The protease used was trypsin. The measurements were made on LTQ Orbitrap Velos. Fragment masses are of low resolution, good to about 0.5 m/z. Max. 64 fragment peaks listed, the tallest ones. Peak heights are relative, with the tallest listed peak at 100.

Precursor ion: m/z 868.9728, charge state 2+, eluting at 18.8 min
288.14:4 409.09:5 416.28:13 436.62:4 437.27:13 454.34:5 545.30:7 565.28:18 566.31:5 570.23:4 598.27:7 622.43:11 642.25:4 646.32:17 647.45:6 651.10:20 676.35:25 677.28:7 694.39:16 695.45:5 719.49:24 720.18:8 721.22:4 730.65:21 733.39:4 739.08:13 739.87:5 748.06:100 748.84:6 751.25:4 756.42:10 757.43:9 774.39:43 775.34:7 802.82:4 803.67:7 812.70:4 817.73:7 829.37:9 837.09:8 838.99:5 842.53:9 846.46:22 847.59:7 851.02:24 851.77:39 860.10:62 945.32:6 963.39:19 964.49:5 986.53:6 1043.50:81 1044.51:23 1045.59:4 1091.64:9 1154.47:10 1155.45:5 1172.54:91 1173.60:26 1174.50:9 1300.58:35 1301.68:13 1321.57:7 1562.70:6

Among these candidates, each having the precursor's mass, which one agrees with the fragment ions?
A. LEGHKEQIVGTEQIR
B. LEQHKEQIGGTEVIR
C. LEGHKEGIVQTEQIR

C, LEGHKEGIVQTEQIR.

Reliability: 0.99
Identified fragments: y13(2+) 748.06, y10 1172.54, y9 1043.50, precursor-18(2+) 860.10, y6 774.39, y11 1300.58, y10+i 1173.60, b6-18 676.35, y12(2+) 719.49, y9+i 1044.51, b8-18 846.46, y11(2+) 651.10, b9 963.39, b5 565.28, y5 646.32, b6 694.39, y11+i 1301.68, y13-18(2+) 739.08, y3 416.28, b4 437.27, y10-18 1154.47, y6-18 756.42, b10 1091.64, y6+i 775.34, b8-18+i 847.59, b12 1321.57, y4 545.30, b14 1562.70, y8 986.53, y5+i 647.45, b9+i 964.49, b5+i 566.31, a4 409.09, b6+i 695.45, y10-18+i 1155.45, y2 288.14, b7 751.25, b7-18 733.39